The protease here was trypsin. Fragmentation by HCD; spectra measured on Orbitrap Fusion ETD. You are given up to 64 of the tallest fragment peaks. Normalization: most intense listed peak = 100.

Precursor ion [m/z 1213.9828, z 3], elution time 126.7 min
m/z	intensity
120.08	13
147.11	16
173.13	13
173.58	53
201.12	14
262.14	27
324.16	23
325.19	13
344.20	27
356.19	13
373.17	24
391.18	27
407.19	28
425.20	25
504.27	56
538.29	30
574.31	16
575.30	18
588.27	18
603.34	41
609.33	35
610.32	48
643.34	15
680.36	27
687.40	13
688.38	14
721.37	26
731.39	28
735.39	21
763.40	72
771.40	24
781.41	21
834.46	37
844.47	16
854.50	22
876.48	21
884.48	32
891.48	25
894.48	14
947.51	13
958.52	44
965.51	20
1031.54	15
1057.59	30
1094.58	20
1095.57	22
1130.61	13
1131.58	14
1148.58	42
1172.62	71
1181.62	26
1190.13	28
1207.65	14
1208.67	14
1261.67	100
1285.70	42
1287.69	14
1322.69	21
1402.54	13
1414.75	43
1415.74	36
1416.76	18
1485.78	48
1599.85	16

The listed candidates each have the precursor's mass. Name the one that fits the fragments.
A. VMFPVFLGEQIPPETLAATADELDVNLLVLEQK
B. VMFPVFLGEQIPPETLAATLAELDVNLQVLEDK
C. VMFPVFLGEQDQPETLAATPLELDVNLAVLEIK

VMFPVFLGEQIPPETLAATLAELDVNLQVLEDK, choice B.

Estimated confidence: 99%
Fragment annotation:
Imm-F	120.08
y1	147.11
y2	262.14
internal PPE	324.16
internal FPV	344.20
internal NLQ	356.19
y3-H2O	373.17
y3	391.18
internal PPET	425.20
y4	504.27
internal PPETL	538.29
b5	574.31
y5	603.34
internal PPETLA	609.33
internal PVFLGE	643.34
b6	721.37
y6	731.39
b7	834.46
y7	844.47
b8	891.48
y8	958.52
y9	1057.59
b10	1148.58
y10	1172.62
y22-NH3 2+	1181.62
y22 2+	1190.13
b11	1261.67
y11	1285.70
y12	1414.75
y13	1485.78